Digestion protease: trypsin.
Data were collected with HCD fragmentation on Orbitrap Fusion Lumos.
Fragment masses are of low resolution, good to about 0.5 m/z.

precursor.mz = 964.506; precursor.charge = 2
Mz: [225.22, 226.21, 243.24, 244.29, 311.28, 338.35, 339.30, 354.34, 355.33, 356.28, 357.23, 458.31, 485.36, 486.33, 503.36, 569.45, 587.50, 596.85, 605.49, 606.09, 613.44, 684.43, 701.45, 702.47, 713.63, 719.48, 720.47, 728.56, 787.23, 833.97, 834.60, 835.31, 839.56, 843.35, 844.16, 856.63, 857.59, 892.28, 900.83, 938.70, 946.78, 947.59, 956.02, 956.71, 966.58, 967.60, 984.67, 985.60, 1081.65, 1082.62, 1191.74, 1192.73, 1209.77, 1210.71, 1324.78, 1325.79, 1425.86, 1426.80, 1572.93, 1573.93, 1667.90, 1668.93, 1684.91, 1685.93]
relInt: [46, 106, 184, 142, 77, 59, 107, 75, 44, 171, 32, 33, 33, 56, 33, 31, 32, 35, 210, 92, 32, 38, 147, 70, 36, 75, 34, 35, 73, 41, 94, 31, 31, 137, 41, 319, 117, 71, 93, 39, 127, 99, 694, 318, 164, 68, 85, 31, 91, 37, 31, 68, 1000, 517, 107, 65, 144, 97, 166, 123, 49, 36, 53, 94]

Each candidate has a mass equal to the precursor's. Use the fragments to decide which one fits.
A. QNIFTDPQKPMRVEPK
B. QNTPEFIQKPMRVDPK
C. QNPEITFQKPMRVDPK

Option A, QNIFTDPQKPMRVEPK.

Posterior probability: 99%
Fragment ions: 225.22 -> b2-H2O, 226.21 -> b2-NH3 or y2-H2O, 243.24 -> b2, 244.29 -> y2, 338.35 -> b3-H2O, 339.30 -> b3-NH3, 356.28 -> b3, 357.23 -> b3 isotope, 485.36 -> b4-H2O, 486.33 -> b4-NH3, 503.36 -> b4, 587.50 -> b5-NH3, 605.49 -> y10++, 701.45 -> b6-H2O, 713.63 -> y12++, 719.48 -> b6, 720.47 -> b6 isotope, 787.23 -> y13++, 839.56 -> y7-NH3, 843.35 -> y14++ or b14++, 856.63 -> y7, 857.59 -> y7 isotope, 900.83 -> y15++, 966.58 -> y8-H2O, 984.67 -> y8, 985.60 -> y8 isotope, 1191.74 -> y10-H2O, 1192.73 -> y10-NH3, 1209.77 -> y10, 1210.71 -> y10 isotope, 1324.78 -> y11, 1325.79 -> y11 isotope, 1425.86 -> y12, 1426.80 -> y12 isotope, 1572.93 -> y13, 1573.93 -> y13 isotope, 1684.91 -> b14, 1685.93 -> y14